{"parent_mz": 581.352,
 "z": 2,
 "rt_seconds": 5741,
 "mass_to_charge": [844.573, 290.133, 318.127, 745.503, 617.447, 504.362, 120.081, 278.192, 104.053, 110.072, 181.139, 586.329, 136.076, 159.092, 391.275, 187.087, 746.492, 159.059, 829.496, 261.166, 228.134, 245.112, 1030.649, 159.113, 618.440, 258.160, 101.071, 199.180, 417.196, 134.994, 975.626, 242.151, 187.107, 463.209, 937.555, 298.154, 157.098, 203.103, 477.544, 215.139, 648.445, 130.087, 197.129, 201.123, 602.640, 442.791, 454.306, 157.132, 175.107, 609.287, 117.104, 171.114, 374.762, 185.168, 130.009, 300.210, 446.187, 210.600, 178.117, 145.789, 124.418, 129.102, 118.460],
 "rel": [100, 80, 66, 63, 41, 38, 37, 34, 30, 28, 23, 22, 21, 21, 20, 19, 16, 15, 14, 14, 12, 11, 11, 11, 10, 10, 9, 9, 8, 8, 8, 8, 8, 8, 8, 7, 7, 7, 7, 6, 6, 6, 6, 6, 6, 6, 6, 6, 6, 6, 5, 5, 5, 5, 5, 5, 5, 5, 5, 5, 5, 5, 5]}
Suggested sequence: MWVQLLIPR[Label:13C(6)] 99%
Elemental formula: C49[13C]6H90N14O11S; Cleavages seen: 8 of 8; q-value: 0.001; Source protein: Proteasome activator complex subunit 3 (PSME3, P61289); Location: 138-146; Organism: Homo sapiens; Measured neutral mass: 1160.689 Da
Matched peaks: 101.071: imm. Q; 104.053: imm. M; 159.092: imm. W; 181.139: y1+; 228.134: int VQ; 242.151: int QL; 261.166: y2-NH3+; 278.192: y2+; 290.133: a2+; 318.127: b2+; 391.275: y3+; 417.196: b3+; 454.306: int VQLL; 504.362: y4+; 617.447: y5+; 745.503: y6+; 844.573: y7+; 1030.649: y8+

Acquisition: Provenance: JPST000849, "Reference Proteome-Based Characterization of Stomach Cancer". Sample origin: Homo sapiens. Recorded for this sample: strain: SNU-1; material: cells; health: stomach cancer; fraction: fraction 7. Proteins were digested with trypsin. Spectra from Q Exactive, fragmentation method HCD.